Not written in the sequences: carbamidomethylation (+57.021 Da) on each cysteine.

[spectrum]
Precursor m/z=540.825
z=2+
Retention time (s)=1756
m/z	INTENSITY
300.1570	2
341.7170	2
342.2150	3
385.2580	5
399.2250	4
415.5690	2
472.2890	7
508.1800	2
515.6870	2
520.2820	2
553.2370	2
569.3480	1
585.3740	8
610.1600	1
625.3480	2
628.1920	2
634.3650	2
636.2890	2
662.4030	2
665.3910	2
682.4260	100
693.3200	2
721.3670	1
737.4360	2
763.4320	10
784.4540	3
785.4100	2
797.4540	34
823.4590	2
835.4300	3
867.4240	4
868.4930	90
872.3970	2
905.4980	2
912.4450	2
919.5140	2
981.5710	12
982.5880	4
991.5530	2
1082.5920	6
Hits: {"VLADPLSPIR": "99%"}
Modifications: none | Chemical formula: C49H85N13O14 | Calculated mass: 1079.6339 Da | Cleavages seen: 7 of 9 | Residues the ladder does not order: P8-R10
Annotation: 385.26 is y_3+ | 472.29 is y_4+ | 585.37 is y_5+ | 682.43 is y_6+ | 341.72 is y_6++ | 797.45 is y_7+ | 868.49 is y_8+ | 981.57 is y_9+ | 399.23 is b_4+ | 300.16 is internal-LAD

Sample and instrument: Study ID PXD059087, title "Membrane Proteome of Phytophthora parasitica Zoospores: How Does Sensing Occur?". The specimen is from Phytophthora nicotianae. Sample conditions: material: zoospore flagella membrane fraction; time: zoospore stage; medium: V8 liquid medium, then 2% water agar for 7 days, zoospores released in water; extract: membrane-enriched (Mem-PER), SDS-PAGE gel band in-gel tryptic digest. Digestion: trypsin. Measured on timsTOF Pro.